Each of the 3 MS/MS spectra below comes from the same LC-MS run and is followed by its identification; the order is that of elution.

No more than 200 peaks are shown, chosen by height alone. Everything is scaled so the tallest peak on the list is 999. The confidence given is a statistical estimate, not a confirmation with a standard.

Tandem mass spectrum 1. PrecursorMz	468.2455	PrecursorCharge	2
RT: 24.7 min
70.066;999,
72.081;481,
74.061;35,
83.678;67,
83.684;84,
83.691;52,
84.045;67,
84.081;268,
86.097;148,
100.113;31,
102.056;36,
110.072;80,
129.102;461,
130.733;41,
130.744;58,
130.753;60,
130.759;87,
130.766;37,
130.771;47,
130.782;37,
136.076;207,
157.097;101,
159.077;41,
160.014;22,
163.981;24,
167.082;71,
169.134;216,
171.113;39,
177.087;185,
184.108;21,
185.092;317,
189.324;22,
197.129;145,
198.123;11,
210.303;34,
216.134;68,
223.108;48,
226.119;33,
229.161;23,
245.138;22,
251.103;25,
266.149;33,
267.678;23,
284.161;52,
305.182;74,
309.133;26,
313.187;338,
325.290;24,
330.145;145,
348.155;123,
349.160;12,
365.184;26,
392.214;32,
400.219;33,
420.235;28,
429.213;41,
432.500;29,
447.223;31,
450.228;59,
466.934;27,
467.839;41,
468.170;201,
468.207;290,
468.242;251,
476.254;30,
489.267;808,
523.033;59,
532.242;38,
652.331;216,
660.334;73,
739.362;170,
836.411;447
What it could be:
1. VPSYPSKSA (confidence 0.99)
Mods: none | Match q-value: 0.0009 | Protein: Apoptosis-stimulating of p53 protein 2 (TP53BP2, Q13625) | Stretches of unproven order: S8-A9
Peak assignments: P immonium (70.066); V immonium (72.081); K-NH3 immonium (84.081); Y immonium (136.076); internal PS-CO (157.097); y(2)-H2O (159.077); internal PS-H2O (167.082); a(2) (169.134); y(2) (177.087); internal PS (185.092); b(2) (197.129); internal SK-H2O (198.123); internal SK (216.134); internal SY-CO (223.108); y(5)^2 (245.138); internal SY (251.103); b(3)-H2O (266.149); b(3) (284.161); y(3) (305.182); internal PSK (313.187); internal PSY-H2O (330.145); internal PSY (348.155); internal PSY isotope (349.160); y(4) (392.214); internal PSKS (400.219); b(4)-H2O (429.213); b(4) (447.223); precursor^2 (468.242); internal YPSK (476.254); y(5) (489.267); internal PSYPS (532.242); y(6) (652.331); internal PSYPSK (660.334); y(7) (739.362); y(8) (836.411)

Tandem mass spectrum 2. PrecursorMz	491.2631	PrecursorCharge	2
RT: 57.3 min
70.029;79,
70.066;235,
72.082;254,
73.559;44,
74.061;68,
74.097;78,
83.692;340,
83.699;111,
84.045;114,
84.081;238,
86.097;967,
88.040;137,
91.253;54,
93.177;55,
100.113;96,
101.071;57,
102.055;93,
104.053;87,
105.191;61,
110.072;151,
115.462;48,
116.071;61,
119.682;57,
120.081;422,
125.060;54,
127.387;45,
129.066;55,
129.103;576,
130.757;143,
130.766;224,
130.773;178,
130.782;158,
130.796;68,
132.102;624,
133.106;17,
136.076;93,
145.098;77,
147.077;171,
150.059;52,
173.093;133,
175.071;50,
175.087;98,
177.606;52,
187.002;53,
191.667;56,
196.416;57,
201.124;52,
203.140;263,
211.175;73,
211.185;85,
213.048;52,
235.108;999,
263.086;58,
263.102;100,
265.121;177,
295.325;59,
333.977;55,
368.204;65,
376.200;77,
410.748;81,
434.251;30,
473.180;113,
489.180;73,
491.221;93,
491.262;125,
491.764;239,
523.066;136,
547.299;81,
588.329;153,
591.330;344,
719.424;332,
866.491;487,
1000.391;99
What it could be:
1. DFKRMTAL (confidence 0.99)
Mods: none | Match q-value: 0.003 | Protein: Carnitine O-palmitoyltransferase 1, liver isoform (CPT1A, P50416) | Stretches of unproven order: M5-T6
Peak assignments: T immonium (74.061); K-NH3 immonium (84.081); L/I immonium (86.097); a(1) (88.040); M immonium (104.053); F immonium (120.081); y(1) (132.102); y(1) isotope (133.106); internal TA-CO (145.098); internal TA (173.093); y(2) (203.140); a(2) (235.108); b(2) (263.102); precursor^2 (491.262); b(4) (547.299); y(5) (591.330); y(6) (719.424); y(7) (866.491)

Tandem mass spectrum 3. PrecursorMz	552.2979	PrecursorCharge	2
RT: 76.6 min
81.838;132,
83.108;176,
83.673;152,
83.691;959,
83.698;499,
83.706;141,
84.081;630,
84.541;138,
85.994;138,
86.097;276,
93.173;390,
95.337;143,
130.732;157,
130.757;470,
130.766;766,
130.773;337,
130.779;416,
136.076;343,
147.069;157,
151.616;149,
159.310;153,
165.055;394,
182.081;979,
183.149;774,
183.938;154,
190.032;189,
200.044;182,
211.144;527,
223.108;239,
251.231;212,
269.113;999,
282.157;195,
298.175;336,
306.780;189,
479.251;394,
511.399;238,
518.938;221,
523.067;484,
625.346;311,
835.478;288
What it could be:
1. KWNPVPLSY (confidence 0.90)
Mods: none | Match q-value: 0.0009 | Protein: DNA-binding protein SATB1 (SATB1, Q01826) | Stretches of unproven order: K1-V5, P6-L7
Peak assignments: K-NH3 immonium (84.081); L/I immonium (86.097); Y immonium (136.076); y(1) (182.081); y(2) (269.113); internal PLS (298.175); y(4) (479.251); b(5) (625.346); b(7) (835.478)

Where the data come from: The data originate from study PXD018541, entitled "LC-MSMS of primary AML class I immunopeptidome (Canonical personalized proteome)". Source organism: Homo sapiens. The study sought tumor-specific antigens for an anti-leukemia vaccine by deep profiling of MHC class I-presented peptides from primary acute myeloid leukemia samples of 19 patients. Immunopeptidomes were searched against personalized canonical proteomes derived from each patient's RNA sequencing. One patient sample was expanded as a xenograft tumor in immunodeficient mice. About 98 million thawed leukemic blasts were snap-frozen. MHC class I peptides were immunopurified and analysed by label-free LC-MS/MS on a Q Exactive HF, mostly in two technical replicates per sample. Conditions of this sample: material: leukemic blasts; clinical group: acute myeloid leukemia; extract: MHC class I peptides. Note that the peptides were measured with no protease digestion. Acquisition instrument: Q Exactive HF.